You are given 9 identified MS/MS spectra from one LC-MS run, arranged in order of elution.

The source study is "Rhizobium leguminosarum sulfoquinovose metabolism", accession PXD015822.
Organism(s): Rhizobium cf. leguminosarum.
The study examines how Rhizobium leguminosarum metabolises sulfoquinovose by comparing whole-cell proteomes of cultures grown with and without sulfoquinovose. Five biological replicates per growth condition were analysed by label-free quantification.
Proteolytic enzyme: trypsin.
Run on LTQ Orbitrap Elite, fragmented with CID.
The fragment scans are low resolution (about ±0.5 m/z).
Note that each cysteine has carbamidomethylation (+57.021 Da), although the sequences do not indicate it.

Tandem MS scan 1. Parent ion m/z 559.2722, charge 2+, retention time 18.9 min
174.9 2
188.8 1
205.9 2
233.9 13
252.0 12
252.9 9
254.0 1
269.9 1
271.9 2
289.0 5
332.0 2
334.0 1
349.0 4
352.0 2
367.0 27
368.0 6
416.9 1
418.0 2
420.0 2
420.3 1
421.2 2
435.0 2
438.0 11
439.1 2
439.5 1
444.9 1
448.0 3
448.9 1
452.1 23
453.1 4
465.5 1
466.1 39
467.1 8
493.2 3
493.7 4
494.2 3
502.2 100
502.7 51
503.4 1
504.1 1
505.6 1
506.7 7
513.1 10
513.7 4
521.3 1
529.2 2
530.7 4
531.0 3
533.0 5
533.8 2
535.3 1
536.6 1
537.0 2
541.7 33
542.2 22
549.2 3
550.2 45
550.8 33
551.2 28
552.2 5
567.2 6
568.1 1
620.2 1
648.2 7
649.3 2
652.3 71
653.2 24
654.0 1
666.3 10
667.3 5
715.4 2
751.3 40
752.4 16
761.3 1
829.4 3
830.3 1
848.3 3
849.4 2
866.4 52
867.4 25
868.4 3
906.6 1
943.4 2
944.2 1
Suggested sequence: GGHDVTVYNR (99%)
Elemental formula: C47H72N16O16
Peak assignments: y1 at 174.9, b3-H2O or b5²⁺ at 233.9, b3 at 252.0, y2 at 289.0, b4-H2O at 349.0, b4 at 367.0, b4 isotope at 368.0, y3-NH3 at 435.0, b5-H2O at 448.0, y3 at 452.1, y3 isotope at 453.1, b5 at 466.1, b5 isotope at 467.1, y8²⁺ at 502.2, y9²⁺ at 530.7, b6-H2O at 549.2, p-H2O²⁺ at 550.2, y4 at 551.2, y4 isotope at 552.2, b6 at 567.2, b6 isotope at 568.1, b7-H2O at 648.2, b7-H2O isotope at 649.3, y5 at 652.3, y5 isotope at 653.2, b7 at 666.3, b7 isotope at 667.3, y6 at 751.3, y6 isotope at 752.4, b8 at 829.4, b8 isotope at 830.3, y7-H2O at 848.3, y7 at 866.4, y7 isotope at 867.4, b9 at 943.4, b9 isotope at 944.2

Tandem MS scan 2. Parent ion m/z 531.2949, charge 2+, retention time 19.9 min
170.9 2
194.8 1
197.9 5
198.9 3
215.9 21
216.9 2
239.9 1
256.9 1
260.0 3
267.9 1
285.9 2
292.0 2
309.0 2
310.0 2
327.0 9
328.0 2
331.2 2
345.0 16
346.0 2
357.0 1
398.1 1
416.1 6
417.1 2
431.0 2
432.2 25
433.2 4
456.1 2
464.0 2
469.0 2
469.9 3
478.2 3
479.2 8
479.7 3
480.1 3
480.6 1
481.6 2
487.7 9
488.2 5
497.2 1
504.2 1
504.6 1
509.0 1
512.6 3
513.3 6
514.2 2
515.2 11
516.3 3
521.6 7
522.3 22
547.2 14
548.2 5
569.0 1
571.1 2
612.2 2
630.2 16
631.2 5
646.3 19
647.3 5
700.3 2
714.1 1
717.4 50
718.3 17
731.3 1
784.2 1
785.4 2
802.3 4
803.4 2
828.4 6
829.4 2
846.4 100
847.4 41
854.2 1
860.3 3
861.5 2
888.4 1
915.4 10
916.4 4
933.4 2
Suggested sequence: SKEAVDTALK (99%)
Elemental formula: C45H80N12O17
Peak assignments: y2 at 260.0, b3-H2O at 327.0, b3 at 345.0, b4 at 416.1, b4 isotope at 417.1, y4 at 432.2, y4 isotope at 433.2, y9²⁺ at 487.7, b5 at 515.2, b5 isotope at 516.3, p-H2O²⁺ at 522.3, y5 at 547.2, y5 isotope at 548.2, b6 at 630.2, b6 isotope at 631.2, y6 at 646.3, y6 isotope at 647.3, y7 at 717.4, y7 isotope at 718.3, b8 at 802.3, b8 isotope at 803.4, y8-H2O at 828.4, y8 at 846.4, y8 isotope at 847.4, b9 at 915.4, b9 isotope at 916.4

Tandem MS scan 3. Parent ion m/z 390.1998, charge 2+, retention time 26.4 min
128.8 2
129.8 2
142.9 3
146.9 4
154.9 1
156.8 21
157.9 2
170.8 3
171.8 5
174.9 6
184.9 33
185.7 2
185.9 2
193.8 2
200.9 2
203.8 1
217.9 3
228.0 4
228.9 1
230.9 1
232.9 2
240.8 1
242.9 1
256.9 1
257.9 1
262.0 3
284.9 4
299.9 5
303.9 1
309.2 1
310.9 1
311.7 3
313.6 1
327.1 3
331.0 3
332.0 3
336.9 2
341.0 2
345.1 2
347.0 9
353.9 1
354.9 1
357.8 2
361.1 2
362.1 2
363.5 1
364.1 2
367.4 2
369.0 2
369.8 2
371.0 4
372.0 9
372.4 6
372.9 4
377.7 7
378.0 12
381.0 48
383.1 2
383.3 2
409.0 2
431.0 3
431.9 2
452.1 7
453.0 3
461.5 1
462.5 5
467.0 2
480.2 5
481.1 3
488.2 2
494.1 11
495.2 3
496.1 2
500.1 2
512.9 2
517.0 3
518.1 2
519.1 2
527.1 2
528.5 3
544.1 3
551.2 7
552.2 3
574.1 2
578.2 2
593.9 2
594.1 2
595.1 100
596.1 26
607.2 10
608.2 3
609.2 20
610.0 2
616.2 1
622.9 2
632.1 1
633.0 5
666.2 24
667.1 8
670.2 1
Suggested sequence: LADAFDK (98%)
Elemental formula: C35H54N8O12
Peak assignments: y1 at 146.9, a2 at 156.8, b2 at 184.9, y2 at 262.0, b3 at 299.9, b4 at 371.0, p-H2O²⁺ at 381.0, y3 at 409.0, b5-H2O at 500.1, y5 at 595.1, y5 isotope at 596.1, b6 at 633.0, y6 at 666.2, y6 isotope at 667.1

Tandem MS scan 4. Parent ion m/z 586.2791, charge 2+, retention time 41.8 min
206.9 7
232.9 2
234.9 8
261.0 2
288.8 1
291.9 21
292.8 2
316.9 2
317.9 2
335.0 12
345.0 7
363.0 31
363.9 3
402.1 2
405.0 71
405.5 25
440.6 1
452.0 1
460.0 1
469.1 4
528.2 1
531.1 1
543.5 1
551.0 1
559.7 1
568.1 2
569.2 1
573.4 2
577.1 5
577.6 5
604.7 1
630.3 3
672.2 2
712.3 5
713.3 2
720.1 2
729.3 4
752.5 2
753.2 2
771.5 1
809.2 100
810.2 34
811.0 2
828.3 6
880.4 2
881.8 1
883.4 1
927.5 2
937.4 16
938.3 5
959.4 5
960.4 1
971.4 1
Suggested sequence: SFGAPPYYGGR (99%)
Elemental formula: C55H74N14O15
Peak assignments: a2 at 206.9, b2 at 234.9, b3 at 291.9, a4 at 335.0, b4-H2O at 345.0, b4 at 363.0, b4 isotope at 363.9, y7²⁺ at 405.0, y9²⁺ at 469.1, p-H2O²⁺ at 577.1, y6 at 712.3, y6 isotope at 713.3, y7 at 809.2, y7 isotope at 810.2, y9 at 937.4, y9 isotope at 938.3

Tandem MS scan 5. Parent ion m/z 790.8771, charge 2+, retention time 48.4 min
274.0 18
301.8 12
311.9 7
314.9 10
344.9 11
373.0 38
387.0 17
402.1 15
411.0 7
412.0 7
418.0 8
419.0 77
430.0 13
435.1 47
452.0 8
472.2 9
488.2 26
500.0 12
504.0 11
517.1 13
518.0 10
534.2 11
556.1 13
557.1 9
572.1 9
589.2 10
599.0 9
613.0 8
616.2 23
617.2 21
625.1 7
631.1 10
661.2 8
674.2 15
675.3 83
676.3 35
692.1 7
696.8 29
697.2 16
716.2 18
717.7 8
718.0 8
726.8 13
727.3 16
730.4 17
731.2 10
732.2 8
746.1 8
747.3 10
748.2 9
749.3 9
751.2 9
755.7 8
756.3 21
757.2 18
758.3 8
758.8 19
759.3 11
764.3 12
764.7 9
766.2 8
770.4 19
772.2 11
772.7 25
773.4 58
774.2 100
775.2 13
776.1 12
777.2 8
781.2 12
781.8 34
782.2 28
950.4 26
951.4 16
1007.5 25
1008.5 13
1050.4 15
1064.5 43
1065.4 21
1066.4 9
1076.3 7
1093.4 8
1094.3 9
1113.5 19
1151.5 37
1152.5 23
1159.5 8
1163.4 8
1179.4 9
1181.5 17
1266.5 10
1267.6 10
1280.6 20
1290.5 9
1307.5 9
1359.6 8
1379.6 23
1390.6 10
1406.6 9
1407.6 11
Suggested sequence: AGWDSGGYGNQTIVR (99%)
Elemental formula: C68H101N21O23
Peak assignments: y2 at 274.0, y3 at 387.0, a4 at 402.1, b4-H2O at 412.0, b4 at 430.0, y4 at 488.2, b5 at 517.1, b6-H2O at 556.1, y5 at 616.2, b7 at 631.1, y13²⁺ at 726.8, y6 at 730.4, y6 isotope at 731.2, y7-NH3 at 770.4, p-H2O²⁺ at 781.8, y8 at 950.4, y8 isotope at 951.4, y9 at 1007.5, y9 isotope at 1008.5, y10 at 1064.5, y10 isotope at 1065.4, b11-NH3 at 1076.3, b11 at 1093.4, y11 at 1151.5, y11 isotope at 1152.5, y12 at 1266.5, y12 isotope at 1267.6, b13-NH3 at 1290.5, b13 at 1307.5, b14 at 1406.6

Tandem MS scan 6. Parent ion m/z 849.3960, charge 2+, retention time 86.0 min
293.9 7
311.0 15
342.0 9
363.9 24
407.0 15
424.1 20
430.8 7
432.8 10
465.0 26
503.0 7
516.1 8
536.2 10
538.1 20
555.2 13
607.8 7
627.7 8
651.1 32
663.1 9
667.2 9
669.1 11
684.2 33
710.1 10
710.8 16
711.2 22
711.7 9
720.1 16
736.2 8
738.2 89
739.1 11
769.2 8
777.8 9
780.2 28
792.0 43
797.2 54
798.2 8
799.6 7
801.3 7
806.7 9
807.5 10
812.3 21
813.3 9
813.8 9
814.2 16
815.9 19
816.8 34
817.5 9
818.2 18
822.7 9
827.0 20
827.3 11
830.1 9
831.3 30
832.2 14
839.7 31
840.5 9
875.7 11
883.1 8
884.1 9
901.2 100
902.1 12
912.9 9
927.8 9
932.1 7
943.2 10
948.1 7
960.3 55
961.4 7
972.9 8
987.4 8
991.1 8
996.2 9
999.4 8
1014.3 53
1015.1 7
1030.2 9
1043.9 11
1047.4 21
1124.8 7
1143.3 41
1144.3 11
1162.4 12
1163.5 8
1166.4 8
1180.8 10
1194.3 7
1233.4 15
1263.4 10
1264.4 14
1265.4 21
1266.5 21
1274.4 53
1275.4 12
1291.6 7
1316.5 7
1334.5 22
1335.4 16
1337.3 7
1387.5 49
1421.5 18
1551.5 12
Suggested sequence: NPVLMELYSDATGCK (99%)
Elemental formula: C72H116N18O25S2
Peak assignments: b3-NH3 at 293.9, b3 at 311.0, y3 at 363.9, b4-NH3 at 407.0, b4 at 424.1, y4 at 465.0, y5 at 536.2, b5-NH3 at 538.1, b5 at 555.2, y6 at 651.1, b6-NH3 at 667.2, b6 at 684.2, y7-H2O at 720.1, y7 at 738.2, y7 isotope at 739.1, a7 at 769.2, b7-NH3 at 780.2, b7 at 797.2, b7 isotope at 798.2, y8-H2O at 883.1, y8 at 901.2, y8 isotope at 902.1, b8-NH3 at 943.2, b8 at 960.3, b8 isotope at 961.4, y9 at 1014.3, y9 isotope at 1015.1, b9 at 1047.4, y10 at 1143.3, b10 at 1162.4, b10 isotope at 1163.5, b11 at 1233.4, y11 at 1274.4, y11 isotope at 1275.4, b12-H2O at 1316.5, b12 at 1334.5, b12 isotope at 1335.4, y12 at 1387.5, b14 at 1551.5

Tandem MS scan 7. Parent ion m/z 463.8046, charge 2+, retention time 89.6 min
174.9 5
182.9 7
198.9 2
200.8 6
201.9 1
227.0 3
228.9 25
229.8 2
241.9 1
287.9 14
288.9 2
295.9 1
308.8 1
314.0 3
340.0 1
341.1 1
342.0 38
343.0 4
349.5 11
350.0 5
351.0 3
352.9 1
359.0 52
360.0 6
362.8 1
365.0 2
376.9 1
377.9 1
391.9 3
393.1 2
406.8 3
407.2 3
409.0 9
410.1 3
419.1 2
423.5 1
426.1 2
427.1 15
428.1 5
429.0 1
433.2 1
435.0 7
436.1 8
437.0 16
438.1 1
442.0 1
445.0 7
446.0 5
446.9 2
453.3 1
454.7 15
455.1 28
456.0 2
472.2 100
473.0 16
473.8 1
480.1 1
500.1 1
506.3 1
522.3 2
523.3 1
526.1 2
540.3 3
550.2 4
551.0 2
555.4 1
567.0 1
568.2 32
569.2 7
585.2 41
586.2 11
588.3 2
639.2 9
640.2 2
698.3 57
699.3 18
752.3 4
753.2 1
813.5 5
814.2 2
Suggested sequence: LDLLLALR (99%)
Elemental formula: C43H79N11O11
Peak assignments: y1 at 174.9, b2 at 228.9, y2 at 287.9, a3 at 314.0, b3 at 342.0, y6²⁺ at 349.5, y3 at 359.0, y3 isotope at 360.0, y7²⁺ at 407.2, a4 at 427.1, b4-H2O at 437.0, b4-H2O isotope at 438.1, p-H2O²⁺ at 454.7, y4 at 472.2, y4 isotope at 473.0, b5-H2O at 550.2, b5 at 568.2, b5 isotope at 569.2, y5 at 585.2, y5 isotope at 586.2, b6 at 639.2, b6 isotope at 640.2, y6 at 698.3, y6 isotope at 699.3, b7 at 752.3, b7 isotope at 753.2, y7 at 813.5

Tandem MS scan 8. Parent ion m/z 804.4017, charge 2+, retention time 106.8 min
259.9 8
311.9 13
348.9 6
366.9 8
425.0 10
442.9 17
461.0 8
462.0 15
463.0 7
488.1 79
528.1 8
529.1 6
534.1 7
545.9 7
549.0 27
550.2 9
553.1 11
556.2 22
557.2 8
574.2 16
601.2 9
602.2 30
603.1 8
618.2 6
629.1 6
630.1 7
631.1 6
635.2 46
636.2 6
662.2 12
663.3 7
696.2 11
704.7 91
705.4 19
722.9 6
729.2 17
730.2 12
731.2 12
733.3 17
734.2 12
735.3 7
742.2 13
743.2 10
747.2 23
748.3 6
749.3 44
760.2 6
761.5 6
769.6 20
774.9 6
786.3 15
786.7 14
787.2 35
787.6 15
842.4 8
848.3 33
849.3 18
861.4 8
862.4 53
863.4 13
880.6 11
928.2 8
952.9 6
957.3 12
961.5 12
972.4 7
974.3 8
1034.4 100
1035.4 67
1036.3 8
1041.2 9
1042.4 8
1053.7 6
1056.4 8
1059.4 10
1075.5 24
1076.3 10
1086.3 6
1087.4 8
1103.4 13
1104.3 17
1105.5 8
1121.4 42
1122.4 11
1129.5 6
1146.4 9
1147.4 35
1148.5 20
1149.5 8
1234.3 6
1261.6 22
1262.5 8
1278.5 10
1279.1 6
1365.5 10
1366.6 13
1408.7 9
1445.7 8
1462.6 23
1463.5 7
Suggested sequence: ELSMIWDALSSDIK (99%)
Elemental formula: C71H114N16O24S
Peak assignments: b3-H2O at 311.9, b4 at 461.0, y4 at 462.0, y5 at 549.0, y5 isotope at 550.2, b5-H2O at 556.2, b5-H2O isotope at 557.2, b5 at 574.2, y6 at 662.2, y7 at 733.3, b6-H2O at 742.2, b6 at 760.2, y8 at 848.3, y8 isotope at 849.3, b8-H2O at 928.2, y9 at 1034.4, y9 isotope at 1035.4, b9 at 1059.4, y10-H2O at 1129.5, b10 at 1146.4, y10 at 1147.4, y10 isotope at 1148.5, y11 at 1278.5, y12 at 1365.5

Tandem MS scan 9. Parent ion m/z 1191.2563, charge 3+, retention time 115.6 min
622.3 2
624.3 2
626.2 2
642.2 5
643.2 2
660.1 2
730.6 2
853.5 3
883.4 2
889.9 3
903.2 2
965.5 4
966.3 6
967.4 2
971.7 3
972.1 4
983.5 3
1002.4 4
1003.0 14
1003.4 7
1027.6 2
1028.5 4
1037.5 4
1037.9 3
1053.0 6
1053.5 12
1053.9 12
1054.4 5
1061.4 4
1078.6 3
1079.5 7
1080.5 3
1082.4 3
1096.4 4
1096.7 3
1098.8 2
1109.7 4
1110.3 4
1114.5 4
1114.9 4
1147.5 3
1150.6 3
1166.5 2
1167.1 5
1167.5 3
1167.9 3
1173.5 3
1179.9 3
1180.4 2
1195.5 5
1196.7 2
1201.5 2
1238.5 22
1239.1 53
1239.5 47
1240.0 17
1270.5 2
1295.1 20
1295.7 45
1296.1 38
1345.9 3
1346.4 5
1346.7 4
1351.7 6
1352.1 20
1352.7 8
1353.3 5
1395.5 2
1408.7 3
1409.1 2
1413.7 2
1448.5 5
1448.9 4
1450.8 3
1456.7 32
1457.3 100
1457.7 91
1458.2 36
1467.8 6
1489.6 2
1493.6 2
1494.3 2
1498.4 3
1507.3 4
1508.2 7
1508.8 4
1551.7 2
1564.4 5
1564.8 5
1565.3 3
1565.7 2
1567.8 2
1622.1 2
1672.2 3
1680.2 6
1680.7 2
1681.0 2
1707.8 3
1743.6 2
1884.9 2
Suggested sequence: TIDDNTPLLLSGNITPEAFVDAMDKDYQAYLK (99%)
Elemental formula: C159H247N37O54S
Peak assignments: y5 at 622.3, b6 at 660.1, b9 at 983.5, y17²⁺ at 1003.0, y8 at 1028.5, y18²⁺ at 1053.0, b10-H2O at 1078.6, b10 at 1096.7, y19²⁺ at 1109.7, y22²⁺ at 1238.5, y23²⁺ at 1295.1, y24²⁺ at 1352.1, b14-NH3 at 1450.8, y26²⁺ at 1456.7, b14 at 1467.8, y27²⁺ at 1507.3, y28²⁺ at 1564.4